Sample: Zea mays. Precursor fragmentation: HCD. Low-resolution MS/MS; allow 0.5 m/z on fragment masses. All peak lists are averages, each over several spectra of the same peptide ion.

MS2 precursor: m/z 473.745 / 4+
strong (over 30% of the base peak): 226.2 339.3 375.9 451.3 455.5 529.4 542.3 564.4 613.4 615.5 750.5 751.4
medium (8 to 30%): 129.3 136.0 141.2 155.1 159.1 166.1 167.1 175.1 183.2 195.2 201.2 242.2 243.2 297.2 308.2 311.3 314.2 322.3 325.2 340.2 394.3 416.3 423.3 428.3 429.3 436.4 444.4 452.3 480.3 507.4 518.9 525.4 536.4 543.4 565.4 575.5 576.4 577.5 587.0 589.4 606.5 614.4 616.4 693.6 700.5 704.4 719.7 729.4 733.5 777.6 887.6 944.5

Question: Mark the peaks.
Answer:
175.1  y1+
322.3  y2+
542.3  y4+
613.4  y5+
750.5  y6+
375.9  y6++
887.6  y7+
444.4  y7++
944.5  y8+
529.4  y9++
587.0  y10++
615.5  y11++
693.6  y13++
777.6  y15++
339.3  b4+
507.4  b6+
564.4  b7+
451.3  b15+++
704.4  b16++
183.2  a2+
311.3  a4+
543.4  y4+ M+1
565.4  b7+ M+1
614.4  y5+ M+1
751.4  y6+ M+1

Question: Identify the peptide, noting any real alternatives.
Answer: LPGAPAGVGDLGHHAGYFR
Chance of being right: 0.99

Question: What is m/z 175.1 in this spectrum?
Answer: Ion: y1+. m/z: 175.1. Corresponds to the last residue (R), charge 1+.